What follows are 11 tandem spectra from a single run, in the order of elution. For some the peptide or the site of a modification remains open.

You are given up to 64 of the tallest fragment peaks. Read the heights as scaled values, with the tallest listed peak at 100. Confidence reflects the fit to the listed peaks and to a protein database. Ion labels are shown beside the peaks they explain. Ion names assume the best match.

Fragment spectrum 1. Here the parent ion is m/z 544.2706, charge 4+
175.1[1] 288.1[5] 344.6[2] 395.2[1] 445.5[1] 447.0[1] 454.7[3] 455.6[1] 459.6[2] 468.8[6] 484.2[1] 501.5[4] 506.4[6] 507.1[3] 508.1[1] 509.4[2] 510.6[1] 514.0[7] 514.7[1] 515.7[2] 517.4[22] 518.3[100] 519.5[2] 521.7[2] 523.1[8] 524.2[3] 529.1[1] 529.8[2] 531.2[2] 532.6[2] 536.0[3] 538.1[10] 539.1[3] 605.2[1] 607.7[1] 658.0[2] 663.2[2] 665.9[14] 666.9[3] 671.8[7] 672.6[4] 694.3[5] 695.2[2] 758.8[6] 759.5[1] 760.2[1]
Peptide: unassigned

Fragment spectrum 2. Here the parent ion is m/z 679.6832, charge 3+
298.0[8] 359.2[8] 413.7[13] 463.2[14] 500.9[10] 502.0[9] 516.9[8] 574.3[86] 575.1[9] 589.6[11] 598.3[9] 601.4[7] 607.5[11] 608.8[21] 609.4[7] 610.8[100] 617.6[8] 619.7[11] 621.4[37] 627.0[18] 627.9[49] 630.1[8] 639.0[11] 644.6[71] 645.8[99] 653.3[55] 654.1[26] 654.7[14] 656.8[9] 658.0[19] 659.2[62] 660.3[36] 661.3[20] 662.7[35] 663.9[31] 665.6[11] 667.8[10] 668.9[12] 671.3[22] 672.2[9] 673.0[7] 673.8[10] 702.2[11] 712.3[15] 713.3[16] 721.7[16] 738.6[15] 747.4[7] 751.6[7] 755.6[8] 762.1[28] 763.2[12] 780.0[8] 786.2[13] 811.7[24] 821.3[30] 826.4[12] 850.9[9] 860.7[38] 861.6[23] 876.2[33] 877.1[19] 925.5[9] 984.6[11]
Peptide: no confident match

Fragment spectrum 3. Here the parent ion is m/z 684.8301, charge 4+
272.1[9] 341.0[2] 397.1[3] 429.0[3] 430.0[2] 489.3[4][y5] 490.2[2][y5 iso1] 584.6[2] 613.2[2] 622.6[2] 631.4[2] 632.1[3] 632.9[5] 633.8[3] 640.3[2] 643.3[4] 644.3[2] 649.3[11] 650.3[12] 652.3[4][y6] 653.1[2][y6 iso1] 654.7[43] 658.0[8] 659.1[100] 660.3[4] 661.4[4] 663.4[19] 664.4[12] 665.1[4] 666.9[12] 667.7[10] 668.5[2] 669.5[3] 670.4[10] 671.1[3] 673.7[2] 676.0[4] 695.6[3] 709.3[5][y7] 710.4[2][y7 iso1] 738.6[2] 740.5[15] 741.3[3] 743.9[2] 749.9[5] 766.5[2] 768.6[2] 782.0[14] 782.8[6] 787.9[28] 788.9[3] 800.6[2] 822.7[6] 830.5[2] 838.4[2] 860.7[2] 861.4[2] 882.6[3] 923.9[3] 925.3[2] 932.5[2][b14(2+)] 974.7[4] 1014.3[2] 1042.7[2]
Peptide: AQRYEYNRYNQLYTYGYGSVAR picked at isotope +1
Est. probability: 90%
Close rivals: none found
Share of listed intensity explained: 5%

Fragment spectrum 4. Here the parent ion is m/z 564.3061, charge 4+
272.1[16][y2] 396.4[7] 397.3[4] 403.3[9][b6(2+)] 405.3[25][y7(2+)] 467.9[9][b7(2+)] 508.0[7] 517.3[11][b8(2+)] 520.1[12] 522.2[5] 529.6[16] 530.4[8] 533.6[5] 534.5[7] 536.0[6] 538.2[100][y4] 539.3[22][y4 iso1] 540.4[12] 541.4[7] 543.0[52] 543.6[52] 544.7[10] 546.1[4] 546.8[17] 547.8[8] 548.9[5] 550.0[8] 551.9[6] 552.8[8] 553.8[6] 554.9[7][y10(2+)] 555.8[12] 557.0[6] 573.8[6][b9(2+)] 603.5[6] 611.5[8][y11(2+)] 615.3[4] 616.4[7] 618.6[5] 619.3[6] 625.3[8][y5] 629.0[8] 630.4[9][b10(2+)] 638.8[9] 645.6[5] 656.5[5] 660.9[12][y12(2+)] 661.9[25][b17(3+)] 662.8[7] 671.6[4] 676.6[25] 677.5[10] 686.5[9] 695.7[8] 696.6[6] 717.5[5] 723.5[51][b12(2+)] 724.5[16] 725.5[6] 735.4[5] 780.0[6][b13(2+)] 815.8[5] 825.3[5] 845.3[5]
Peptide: [Carbamidomethyl]-NLLNRHEVILADIASHEPR
Est. probability: 45%
Close rivals: NLLNRH[Carbamidomethyl]EVILADIASHEPR (25%)
Too few site-determining ions to place the modification firmly.

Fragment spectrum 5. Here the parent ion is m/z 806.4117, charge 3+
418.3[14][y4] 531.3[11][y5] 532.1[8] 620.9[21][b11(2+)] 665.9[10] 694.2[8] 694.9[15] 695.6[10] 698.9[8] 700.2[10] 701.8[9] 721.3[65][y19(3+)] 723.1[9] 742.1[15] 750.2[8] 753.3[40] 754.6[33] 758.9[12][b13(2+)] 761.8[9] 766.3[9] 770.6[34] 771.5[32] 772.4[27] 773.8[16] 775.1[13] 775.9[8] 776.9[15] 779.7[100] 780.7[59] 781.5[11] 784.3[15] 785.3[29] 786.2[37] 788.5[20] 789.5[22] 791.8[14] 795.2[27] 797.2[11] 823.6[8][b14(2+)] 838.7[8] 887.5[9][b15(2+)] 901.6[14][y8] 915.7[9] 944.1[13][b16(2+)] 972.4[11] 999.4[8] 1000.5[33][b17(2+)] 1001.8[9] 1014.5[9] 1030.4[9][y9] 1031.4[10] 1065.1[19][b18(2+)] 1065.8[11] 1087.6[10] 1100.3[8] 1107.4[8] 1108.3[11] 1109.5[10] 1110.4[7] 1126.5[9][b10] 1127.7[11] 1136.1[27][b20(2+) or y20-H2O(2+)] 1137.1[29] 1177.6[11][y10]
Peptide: [Carbamidomethyl]-AKPKEADESLNFEEQILEAAK
Est. probability: 35%
Close rivals: AKPKEAD[Carbamidomethyl]ESLNFEEQILEAAK (10%); AKPK[Carbamidomethyl]EADESLNFEEQILEAAK (10%); AKPKE[Carbamidomethyl]ADESLNFEEQILEAAK (10%)
Too few site-determining ions to place the modification firmly.

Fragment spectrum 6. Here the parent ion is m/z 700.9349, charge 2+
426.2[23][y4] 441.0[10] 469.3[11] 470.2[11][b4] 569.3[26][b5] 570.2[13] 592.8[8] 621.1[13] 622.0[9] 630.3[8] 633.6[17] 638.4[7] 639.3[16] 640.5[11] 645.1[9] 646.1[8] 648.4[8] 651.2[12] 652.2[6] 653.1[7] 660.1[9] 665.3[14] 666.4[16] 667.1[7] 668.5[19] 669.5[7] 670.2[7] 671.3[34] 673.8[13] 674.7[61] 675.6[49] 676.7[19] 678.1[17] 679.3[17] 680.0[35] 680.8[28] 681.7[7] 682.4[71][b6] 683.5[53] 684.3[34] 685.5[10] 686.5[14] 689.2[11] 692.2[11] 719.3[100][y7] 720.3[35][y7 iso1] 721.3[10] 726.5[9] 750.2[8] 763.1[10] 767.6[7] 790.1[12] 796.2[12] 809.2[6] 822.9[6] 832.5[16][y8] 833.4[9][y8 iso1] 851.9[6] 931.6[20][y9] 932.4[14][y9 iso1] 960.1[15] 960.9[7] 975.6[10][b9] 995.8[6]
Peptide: [Carbamidomethyl]-VSLLVLPPVPGPR
Est. probability: 30%
Close rivals: none found

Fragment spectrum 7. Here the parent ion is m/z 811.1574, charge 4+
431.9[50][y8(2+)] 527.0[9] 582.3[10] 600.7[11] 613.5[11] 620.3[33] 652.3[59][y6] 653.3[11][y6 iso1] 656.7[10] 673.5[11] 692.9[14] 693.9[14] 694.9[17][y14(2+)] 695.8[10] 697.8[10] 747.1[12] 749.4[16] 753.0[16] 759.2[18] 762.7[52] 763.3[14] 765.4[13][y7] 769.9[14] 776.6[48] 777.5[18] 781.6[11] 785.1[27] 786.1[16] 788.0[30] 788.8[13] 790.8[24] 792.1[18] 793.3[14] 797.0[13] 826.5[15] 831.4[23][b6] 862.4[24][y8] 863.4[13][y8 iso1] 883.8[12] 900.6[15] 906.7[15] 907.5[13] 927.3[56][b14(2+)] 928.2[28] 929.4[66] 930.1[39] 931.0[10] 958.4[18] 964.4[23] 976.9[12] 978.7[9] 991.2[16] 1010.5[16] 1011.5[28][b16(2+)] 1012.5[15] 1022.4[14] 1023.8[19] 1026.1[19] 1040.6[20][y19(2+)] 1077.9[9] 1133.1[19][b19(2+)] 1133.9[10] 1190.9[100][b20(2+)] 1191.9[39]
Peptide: [Carbamidomethyl]-FILREDPAYLHYYDPAGGEDPLGAVHLR
Est. probability: 25%
Close rivals: none found

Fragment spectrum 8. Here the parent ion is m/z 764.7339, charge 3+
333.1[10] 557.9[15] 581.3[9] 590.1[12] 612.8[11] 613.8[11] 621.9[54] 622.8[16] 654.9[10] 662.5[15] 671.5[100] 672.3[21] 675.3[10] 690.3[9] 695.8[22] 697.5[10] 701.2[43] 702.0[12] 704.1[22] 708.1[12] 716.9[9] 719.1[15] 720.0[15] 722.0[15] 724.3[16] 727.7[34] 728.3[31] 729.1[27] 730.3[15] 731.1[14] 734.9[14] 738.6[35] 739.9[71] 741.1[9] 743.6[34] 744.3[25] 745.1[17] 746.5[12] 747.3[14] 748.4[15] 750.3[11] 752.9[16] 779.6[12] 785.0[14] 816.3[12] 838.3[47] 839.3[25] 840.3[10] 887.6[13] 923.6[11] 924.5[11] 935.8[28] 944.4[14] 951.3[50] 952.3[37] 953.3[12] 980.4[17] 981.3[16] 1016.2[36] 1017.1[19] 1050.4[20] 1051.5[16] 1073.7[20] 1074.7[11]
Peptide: no confident match

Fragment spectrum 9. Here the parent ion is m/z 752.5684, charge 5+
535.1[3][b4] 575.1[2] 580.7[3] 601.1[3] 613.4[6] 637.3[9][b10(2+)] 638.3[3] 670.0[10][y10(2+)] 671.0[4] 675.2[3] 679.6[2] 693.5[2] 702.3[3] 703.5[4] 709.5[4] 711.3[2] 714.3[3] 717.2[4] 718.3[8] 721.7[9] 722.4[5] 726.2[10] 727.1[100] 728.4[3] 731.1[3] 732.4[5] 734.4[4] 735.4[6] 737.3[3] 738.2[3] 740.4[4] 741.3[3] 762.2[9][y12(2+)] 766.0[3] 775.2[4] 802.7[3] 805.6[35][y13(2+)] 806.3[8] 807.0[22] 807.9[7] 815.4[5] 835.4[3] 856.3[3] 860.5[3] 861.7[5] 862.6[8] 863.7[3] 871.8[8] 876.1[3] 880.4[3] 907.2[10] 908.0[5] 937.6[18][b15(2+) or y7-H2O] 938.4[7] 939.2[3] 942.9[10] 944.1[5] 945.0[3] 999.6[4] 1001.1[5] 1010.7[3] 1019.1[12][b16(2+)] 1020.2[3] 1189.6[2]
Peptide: C[Carbamidomethyl]C[Carbamidomethyl]TLPEDQRLPC[Carbamidomethyl]VEDYLSAILNRVC[Carbamidomethyl]LLH[Carbamidomethyl]EK
Est. probability: 55%
Close rivals: C[Carbamidomethyl]C[Carbamidomethyl]TLPEDQRLPC[Carbamidomethyl]VEDYLSAILNRVC[Carbamidomethyl]LLHE[Carbamidomethyl]K (15%)
Too few site-determining ions to place the modification firmly.

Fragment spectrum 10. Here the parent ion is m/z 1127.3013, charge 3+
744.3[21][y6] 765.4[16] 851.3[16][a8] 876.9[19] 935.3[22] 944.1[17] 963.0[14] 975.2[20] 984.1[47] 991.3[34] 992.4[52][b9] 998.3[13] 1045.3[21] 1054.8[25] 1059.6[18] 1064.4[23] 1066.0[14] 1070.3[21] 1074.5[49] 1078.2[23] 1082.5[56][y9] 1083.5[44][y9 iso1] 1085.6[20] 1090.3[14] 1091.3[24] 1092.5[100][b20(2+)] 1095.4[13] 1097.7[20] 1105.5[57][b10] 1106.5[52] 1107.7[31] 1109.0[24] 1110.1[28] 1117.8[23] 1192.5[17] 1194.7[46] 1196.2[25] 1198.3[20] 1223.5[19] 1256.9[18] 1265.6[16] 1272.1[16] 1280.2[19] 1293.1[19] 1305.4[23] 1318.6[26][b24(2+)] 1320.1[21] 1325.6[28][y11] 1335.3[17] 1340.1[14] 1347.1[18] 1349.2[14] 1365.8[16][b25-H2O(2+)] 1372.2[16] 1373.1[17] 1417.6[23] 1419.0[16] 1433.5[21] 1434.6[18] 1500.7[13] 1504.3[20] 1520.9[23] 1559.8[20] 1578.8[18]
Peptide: QVIQQNPALLPALLQQLGQENPQLLQQISR picked at isotope +1
Est. probability: 20%
Close rivals: QVIQQNPALLPALLQQLGQ[Deamidated]ENPQLLQQISR (15%); QVIQQNPALLPALLQQ[Deamidated]LGQENPQLLQQISR (15%); QVIQQNPALLPALLQ[Deamidated]QLGQENPQLLQQISR (15%)

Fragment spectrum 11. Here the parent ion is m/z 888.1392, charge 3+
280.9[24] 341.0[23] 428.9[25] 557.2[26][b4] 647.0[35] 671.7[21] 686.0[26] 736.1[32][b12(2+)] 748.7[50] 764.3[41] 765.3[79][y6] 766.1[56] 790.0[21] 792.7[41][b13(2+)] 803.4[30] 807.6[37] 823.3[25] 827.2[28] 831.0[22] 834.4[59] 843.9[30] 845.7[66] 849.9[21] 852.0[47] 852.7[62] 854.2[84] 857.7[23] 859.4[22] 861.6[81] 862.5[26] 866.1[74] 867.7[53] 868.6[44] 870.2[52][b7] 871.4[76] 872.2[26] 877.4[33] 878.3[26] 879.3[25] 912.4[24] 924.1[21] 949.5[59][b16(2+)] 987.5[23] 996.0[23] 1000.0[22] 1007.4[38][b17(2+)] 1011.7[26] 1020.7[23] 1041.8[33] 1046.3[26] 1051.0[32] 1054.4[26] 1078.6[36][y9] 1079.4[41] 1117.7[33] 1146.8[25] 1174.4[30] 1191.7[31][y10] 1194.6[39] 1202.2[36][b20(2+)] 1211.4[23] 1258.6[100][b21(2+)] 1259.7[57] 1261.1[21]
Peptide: [Carbamidomethyl]-IEKELEAVC[Carbamidomethyl]QDVLSLLDNYLIK
Est. probability: 35%
Close rivals: none found

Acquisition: The sample was digested using trypsin. Frag. method: CID. The fragment scans are low resolution (about ±0.5 m/z).